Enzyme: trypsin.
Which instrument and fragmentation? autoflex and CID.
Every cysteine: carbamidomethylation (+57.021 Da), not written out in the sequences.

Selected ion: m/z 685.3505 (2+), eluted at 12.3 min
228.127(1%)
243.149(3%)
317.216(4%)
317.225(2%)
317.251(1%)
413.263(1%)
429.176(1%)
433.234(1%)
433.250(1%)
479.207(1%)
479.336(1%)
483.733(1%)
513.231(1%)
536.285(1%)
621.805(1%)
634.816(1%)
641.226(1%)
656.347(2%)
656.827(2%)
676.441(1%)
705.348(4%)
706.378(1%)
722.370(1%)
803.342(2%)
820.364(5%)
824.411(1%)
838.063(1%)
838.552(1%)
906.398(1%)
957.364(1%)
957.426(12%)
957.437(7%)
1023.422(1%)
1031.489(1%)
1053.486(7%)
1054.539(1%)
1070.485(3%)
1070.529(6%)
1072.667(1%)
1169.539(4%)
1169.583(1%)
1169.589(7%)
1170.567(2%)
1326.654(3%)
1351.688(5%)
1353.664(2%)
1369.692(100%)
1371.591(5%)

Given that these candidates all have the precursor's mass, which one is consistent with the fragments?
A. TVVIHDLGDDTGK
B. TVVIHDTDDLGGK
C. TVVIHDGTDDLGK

Candidate C: TVVIHDGTDDLGK.

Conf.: 99%
Fragment ions: y3 at 317.216; y7 at 705.348; y8 at 820.364; y9 at 957.426; y10 at 1070.529; y11 at 1169.583; y12 2+ at 634.816; b7 at 722.370; b10 at 1053.486; y8-NH3 at 803.342; precursor at 1369.692